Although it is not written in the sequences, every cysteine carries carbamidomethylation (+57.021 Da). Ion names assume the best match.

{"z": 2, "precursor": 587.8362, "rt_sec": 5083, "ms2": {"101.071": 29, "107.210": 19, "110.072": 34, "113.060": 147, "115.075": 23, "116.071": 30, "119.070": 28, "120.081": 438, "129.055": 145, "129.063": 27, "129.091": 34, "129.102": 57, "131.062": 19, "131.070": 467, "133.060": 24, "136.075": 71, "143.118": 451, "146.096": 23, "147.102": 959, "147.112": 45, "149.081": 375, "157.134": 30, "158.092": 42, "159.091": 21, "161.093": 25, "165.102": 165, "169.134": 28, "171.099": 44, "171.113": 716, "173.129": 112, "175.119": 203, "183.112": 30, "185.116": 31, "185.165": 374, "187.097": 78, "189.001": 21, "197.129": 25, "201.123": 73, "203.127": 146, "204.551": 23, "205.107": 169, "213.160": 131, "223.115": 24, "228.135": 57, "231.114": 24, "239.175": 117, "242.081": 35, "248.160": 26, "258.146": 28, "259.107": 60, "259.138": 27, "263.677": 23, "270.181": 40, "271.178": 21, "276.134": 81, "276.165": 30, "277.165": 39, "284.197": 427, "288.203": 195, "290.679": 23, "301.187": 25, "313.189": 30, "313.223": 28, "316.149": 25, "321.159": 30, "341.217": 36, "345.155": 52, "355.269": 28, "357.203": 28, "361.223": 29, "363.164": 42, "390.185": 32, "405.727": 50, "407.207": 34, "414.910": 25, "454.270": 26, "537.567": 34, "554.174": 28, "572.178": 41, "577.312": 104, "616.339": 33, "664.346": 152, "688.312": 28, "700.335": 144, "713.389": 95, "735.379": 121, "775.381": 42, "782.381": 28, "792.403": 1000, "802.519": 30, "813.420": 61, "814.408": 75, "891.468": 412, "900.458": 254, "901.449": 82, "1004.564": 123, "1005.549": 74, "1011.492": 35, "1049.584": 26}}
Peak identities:
| m/z | ion |
|---|---|
| 175.119 | y1 |
| 276.165 | y2 |
| 407.207 | y3 |
| 577.312 | y5 |
| 664.346 | y6 |
| 735.379 | y7 |
| 792.403 | y8 |
| 891.468 | y9 |
| 1004.564 | y10 |
| 171.113 | b2 |
| 284.197 | b3 |
| 158.092 | y1-NH3 |
| 259.138 | y2-NH3 |
| 390.185 | y3-NH3 |
| 775.381 | y8-NH3 |
| 143.118 | a2 |
| 228.135 | int(VGA) |
| 258.146 | int(SGL) |
| 270.181 | int(LVG) |
| 341.217 | int(LVGA) |
Peptide matches:
- AVLVGASGLMTR	very high
Elemental formula: C50H91N15O15S | Calculated monoisotopic mass: 1173.6540 Da | Cleavages seen: 9 of 11

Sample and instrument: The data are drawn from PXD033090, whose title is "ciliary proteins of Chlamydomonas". Species: Chlamydomonas reinhardtii. The sample: strain: 21gr (CC-1690, mt+); genotype: wild type; material: cilia. The peptides result from digestion with trypsin. Instrument: Q Exactive HF, HCD.